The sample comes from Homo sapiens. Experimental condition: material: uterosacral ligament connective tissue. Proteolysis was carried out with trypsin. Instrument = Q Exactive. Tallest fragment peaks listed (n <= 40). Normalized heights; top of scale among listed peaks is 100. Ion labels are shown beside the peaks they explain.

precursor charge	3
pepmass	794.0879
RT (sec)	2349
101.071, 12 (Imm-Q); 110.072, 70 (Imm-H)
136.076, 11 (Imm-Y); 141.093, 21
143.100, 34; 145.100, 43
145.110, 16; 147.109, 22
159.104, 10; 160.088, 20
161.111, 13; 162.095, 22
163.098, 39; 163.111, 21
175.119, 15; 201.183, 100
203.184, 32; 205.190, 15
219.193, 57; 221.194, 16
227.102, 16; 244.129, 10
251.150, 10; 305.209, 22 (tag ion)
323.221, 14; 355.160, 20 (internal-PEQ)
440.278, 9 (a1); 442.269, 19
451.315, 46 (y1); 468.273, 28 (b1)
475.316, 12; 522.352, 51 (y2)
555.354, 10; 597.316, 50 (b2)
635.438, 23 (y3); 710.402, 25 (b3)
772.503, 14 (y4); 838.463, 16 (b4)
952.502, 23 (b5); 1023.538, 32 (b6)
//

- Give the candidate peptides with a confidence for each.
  {"[iTRAQ8plex]-YEIQNAPEQAC[Carbamidomethyl]HLAK[iTRAQ8plex]": "99%"}

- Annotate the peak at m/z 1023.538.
  The peak at m/z 1023.538 is the ion b6, which here means the first 6 residues (YEIQNA), charge 1+.